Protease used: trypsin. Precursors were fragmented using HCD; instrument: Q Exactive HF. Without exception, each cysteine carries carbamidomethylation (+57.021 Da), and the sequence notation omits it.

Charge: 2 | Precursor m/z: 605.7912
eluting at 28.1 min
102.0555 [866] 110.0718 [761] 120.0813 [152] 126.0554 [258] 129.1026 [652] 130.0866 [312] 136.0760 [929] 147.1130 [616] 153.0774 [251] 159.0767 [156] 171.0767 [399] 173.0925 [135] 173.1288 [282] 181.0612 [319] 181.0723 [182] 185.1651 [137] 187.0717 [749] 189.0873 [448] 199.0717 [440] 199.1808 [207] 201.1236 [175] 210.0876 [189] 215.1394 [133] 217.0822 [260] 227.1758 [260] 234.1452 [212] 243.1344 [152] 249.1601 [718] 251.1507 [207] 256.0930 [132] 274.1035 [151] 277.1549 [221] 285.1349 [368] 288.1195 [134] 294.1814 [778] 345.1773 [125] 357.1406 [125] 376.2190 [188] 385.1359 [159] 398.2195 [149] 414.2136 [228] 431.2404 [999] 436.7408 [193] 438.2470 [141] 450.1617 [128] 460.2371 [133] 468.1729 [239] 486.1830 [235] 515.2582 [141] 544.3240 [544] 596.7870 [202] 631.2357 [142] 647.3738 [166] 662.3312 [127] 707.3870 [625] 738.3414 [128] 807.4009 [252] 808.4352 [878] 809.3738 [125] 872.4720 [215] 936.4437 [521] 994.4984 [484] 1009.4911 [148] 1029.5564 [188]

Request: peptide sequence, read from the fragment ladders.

Charge 2+ and m/z 605.7912 put the neutral mass of the precursor at 1209.568 Da.

From a start of water plus a proton (19.018), the y ions read from the C-terminal end:
y1 147.1130: +128.0952 = K
y2 294.1814: +147.0684 = F
y3 431.2404: +137.0590 = H
y4 544.3240: +113.0836 = L/I
y5 707.3870: +163.0630 = Y
y6 808.4352: +101.0482 = T
y 994.4984: +186.0632 = a gap that could be W, or A + D, or E + G
Going from the last y ion to the whole peptide (MH+): 216.08 = a gap that could be D + T, or E + S

b ladder as read from the N-terminus, with a proton (1.007) as the base:
b2 217.0822: +216.0749 = a gap that could be D + T, or E + S
b3 274.1035: +57.0213 = G

Between the cleavages of b 274.1035 and y 808.4352, by the precursor mass: 129.04 = E

Together the steps give <216.0749>GETYLHFK, with each open stretch written as its mass. Each L may be isoleucine.

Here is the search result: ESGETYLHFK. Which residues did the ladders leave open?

216.0749 = ES (calculated 216.075)
Calculated mass 1209.567 Da; observed 1209.568 Da.

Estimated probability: 0.99
Peak assignments:
147.1130 y_1+
294.1814 y_2+
431.2404 y_3+
544.3240 y_4+
707.3870 y_5+
808.4352 y_6+
994.4984 y_8+
217.0822 b_2+
274.1035 b_3+
129.1026 y_1-H2O+
130.0866 y_1-NH3+
277.1549 y_2-NH3+
414.2136 y_3-NH3+
460.2371 y_7-H2O++
199.0717 b_2-H2O+
256.0930 b_3-H2O+
385.1359 b_4-H2O+
486.1830 b_5-H2O+
102.0555 a_1+
189.0873 a_2+
596.7870 prec-H2O++
159.0767 internal-GE-CO
187.0717 internal-GE
251.1507 internal-LH
285.1349 internal-HF
288.1195 internal-GET
398.2195 internal-LHF
515.2582 internal-TYLH
110.0718 immonium H
120.0813 immonium F
136.0760 immonium Y